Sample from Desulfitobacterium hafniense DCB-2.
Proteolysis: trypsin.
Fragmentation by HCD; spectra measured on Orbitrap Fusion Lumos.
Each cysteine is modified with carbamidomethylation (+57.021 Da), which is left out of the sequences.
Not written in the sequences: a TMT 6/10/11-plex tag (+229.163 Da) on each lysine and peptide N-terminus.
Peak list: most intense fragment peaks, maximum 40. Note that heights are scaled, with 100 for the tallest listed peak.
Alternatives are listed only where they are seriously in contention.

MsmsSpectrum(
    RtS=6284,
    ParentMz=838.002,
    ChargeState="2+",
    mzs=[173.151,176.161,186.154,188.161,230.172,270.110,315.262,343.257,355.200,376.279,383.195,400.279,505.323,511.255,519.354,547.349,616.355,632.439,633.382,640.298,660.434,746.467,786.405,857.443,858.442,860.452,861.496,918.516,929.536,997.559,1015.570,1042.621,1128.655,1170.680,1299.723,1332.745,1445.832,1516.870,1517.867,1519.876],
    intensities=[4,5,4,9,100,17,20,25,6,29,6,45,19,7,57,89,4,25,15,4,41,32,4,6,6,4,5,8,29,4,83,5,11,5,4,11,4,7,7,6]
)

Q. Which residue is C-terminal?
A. Lysine, i.e. K.

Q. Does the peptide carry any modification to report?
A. Modifications to report: none.

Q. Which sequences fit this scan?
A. LGFLPGDLQEK
Chance of being right: 99%

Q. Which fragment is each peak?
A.
intact tag: 230.172
internal PGD: 270.110
a1: 315.262
b1: 343.257
y1: 376.279
internal LPGD: 383.195
b2: 400.279
y2: 505.323
internal PGDLQ: 511.255
a3: 519.354
b3: 547.349
y3-NH3: 616.355
a4: 632.439
y3: 633.382
internal PGDLQE: 640.298
b4: 660.434
y4: 746.467
y5: 861.496
y6: 918.516
b7: 929.536
y7-H2O: 997.559
y7: 1015.570
b8: 1042.621
y8: 1128.655
b9: 1170.680
b10: 1299.723
y10: 1332.745

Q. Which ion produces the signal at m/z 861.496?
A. At m/z 861.496 the ion is y5, which denotes the last 5 residues (DLQEK), charge 1+.

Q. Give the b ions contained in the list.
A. b1, b2, b3, b4, b7, b8, b9 and b10.

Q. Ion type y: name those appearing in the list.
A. y1, y2, y3, y4, y5, y6, y7, y8 and y10.

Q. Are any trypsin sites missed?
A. It has none.